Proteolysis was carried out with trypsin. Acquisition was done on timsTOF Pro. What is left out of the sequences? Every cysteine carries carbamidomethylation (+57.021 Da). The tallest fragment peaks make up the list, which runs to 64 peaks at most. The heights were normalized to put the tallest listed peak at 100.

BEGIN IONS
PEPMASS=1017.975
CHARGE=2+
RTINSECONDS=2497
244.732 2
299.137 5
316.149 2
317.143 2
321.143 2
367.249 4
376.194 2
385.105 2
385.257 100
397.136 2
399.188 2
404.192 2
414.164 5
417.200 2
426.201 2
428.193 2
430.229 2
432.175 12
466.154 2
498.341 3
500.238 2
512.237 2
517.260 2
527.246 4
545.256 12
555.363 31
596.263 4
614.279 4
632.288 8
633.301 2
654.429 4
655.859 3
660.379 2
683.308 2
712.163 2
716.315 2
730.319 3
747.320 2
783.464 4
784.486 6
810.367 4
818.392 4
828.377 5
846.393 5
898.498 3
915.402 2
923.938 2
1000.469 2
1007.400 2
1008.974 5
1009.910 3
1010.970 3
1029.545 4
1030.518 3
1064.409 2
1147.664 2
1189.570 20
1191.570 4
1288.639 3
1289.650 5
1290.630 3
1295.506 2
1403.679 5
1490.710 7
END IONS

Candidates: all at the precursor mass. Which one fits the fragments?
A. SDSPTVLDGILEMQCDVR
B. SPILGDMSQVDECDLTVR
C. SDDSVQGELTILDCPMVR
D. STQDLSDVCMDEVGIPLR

STQDLSDVCMDEVGIPLR, listed as D. b and y ions matched in the spectrum: 0 for A, 0 for B, 1 for C and 18 for D.

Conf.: 0.99
Fragment matches: {"299.137": "b3-H2O", "316.149": "internal DLS", "317.143": "b3", "367.249": "y3-H2O", "385.257": "y3", "414.164": "b4-H2O", "432.175": "b4", "498.341": "y4", "517.260": "a5", "527.246": "b5-H2O", "545.256": "b5", "555.363": "y5", "614.279": "b6-H2O", "632.288": "b6", "654.429": "y6", "747.320": "b7", "783.464": "y7", "818.392": "a8", "828.377": "b8-H2O", "846.393": "b8", "898.498": "y8", "923.938": "y16^2+", "1008.974": "precursor-H2O^2+", "1029.545": "y9", "1189.570": "y10", "1288.639": "y11", "1403.679": "y12", "1490.710": "y13"}